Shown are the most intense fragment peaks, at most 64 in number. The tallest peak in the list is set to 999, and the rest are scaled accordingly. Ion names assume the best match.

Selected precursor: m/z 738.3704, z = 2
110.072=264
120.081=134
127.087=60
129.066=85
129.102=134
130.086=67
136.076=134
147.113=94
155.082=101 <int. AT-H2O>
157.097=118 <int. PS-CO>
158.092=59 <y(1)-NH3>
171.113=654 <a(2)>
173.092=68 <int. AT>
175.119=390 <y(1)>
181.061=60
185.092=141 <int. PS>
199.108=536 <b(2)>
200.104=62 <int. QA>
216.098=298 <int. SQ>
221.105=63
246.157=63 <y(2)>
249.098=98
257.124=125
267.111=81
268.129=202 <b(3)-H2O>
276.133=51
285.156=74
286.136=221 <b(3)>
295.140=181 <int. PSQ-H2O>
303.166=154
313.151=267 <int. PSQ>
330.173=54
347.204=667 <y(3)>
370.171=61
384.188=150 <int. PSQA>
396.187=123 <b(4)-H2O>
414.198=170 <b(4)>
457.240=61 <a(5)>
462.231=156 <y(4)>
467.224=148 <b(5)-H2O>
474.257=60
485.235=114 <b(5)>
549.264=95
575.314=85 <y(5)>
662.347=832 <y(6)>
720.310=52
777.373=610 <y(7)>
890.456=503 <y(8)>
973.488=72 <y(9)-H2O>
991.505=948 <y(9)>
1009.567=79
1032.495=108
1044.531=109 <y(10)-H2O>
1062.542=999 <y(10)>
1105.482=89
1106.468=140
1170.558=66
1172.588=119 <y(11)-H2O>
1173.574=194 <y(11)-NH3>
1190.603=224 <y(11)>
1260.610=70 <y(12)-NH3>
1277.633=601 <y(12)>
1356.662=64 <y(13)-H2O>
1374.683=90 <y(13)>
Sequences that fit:
1) TPSQATLDSLDTAR | 0.99
Intensity explained: 81%
Cleavages seen: 13 of 13
Observed mass: 1474.726 Da
Stretches of unproven order: none

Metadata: The study covers Spodoptera frugiperda and Trichoplusia ni. Recorded for this sample: strain: Sf21; material: cells; extract: tryptic peptides, high pH reversed-phase prefractionated; method: MaxQuant Andromeda peak list, HCD FTMS. Digestion: trypsin. The peak lists were processed by MaxQuant, which moves fragments of known charge to their 1+ m/z.